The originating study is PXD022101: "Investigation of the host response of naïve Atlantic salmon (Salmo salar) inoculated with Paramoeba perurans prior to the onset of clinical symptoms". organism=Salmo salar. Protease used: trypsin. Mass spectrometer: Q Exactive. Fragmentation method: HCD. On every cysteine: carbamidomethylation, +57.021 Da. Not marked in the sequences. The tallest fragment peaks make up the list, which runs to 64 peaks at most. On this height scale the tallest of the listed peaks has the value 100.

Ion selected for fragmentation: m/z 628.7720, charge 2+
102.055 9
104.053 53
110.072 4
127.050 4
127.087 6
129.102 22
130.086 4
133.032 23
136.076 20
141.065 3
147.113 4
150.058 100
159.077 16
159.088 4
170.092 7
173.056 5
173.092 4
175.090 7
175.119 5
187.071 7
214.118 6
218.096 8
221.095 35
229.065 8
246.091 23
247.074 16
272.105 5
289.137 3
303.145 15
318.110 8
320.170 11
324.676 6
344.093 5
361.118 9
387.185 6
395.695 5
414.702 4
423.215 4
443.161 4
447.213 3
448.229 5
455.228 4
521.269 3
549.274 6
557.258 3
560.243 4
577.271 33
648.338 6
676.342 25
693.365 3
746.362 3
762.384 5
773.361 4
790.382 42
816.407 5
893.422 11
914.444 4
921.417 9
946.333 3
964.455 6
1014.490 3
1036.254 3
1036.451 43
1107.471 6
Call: YRQEVNMDAM - very high, 99%
Molecular formula: C51H81N15O18S2
Monoisotopic mass: 1255.5325 Da
Share of listed intensity explained: 73%
Residues whose order the peaks leave open: Y1-R2
Ion assignments:
102.055	imm. E
104.053	imm. M
136.076	imm. Y
150.058	y1
159.077	int(DA-CO)
187.071	int(DA)
214.118	int(VN)
218.096	int(NM-CO)
221.095	y2
246.091	int(NM)
247.074	int(MD)
303.145	b2-NH3
318.110	y3-H2O
320.170	b2
361.118	int(NMD)
387.185	b6-NH3++
395.695	b6++
448.229	b3
549.274	a4
560.243	b4-NH3
577.271	b4
676.342	b5
762.384	a6
773.361	b6-NH3
790.382	b6
893.422	a7
921.417	b7
1036.451	b8